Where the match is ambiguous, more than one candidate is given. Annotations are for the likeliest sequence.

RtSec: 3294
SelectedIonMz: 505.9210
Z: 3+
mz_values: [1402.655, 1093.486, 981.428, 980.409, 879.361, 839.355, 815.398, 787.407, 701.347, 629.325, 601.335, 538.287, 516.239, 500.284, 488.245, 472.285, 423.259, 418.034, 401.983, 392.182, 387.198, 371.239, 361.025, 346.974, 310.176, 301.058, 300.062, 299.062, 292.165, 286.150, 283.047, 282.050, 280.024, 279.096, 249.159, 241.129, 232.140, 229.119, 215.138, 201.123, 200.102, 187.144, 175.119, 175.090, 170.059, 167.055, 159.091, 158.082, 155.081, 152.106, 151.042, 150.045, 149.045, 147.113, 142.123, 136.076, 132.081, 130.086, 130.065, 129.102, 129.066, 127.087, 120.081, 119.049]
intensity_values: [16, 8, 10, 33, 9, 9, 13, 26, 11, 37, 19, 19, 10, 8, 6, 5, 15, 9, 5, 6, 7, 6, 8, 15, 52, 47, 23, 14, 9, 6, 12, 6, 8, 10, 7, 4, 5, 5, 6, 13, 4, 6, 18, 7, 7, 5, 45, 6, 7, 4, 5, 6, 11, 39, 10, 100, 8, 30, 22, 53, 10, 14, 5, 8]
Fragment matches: imm Y (136.076), y1-H2O (129.102), y2 (310.176), imm W (159.091), y1 (147.113), b5 (629.325), y1-NH3 (130.086), a6 (787.407), y4 (538.287), y10 (1402.655), y3 (423.259), b6 (815.398), int DI-CO (201.123), y5 (701.347), int TREE (516.239), int YD (279.096), y2-H2O (292.165), b8 (1093.486), b4 (500.284), int TRE (387.198), a2 (187.144), int YDI (392.182), int RE (286.150), b2 (215.138), b3 (371.239), int DI (229.119), a4 (472.285)
Top hit: LTREEWYDIYK
Probability correct: 99%
PTMs: none
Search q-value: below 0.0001
Species: Priestia megaterium
Observed mass: 1514.741 Da
Stretches of unproven order: none

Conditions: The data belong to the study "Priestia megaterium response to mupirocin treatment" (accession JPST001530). Sample origin: Priestia megaterium NBRC 15308 = ATCC 14581. Sample conditions: strain: NBRC 15308 (ATCC 14581). Proteins were cut into peptides with trypsin. Tandem mass spectra were obtained on Q Exactive.